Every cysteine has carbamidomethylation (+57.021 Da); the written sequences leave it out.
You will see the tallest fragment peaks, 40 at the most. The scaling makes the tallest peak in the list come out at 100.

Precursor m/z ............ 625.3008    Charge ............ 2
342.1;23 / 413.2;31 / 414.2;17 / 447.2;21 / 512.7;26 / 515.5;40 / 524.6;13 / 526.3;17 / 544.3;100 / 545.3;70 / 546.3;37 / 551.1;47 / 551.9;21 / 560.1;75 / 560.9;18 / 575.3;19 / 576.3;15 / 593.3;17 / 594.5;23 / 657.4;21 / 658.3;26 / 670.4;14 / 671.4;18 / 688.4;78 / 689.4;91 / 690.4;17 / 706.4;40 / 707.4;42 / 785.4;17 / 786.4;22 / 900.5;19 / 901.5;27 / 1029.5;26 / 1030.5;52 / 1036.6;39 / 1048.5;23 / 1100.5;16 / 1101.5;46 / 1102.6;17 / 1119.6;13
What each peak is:
y5 544.3
y6 +L 657.4
b5 593.3
b6 +L 706.4
b10++ 560.1
y5-H2O 526.3
b5-H2O 575.3
b6-H2O 688.4
b7-NH3 786.4
b8-NH3 901.5
b9-H2O 1029.5
b10-H2O 1100.5
y4 or b4-H2O 447.2
y7 or b7-H2O 785.4
y8 or b8-H2O 900.5
Suggested sequence: EGYDKLPDEAL
Assignment confidence: confident
Chemical formula: C55H84N12O21
Explained intensity: 40%
Bonds covered: 3 of 10
Residues the ladder does not order: E1-K5, P7-A10

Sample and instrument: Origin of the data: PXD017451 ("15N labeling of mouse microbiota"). Sample details: organism: Mus musculus gut microbiota; material: stool; treatment: 15N-labelled diet; mixture: labelled sample plus unlabelled day 0 reference. The enzyme used for digestion was trypsin. The spectra come from LTQ Orbitrap Elite, and fragmentation was by CID. The fragment scans are low resolution (about ±0.5 m/z).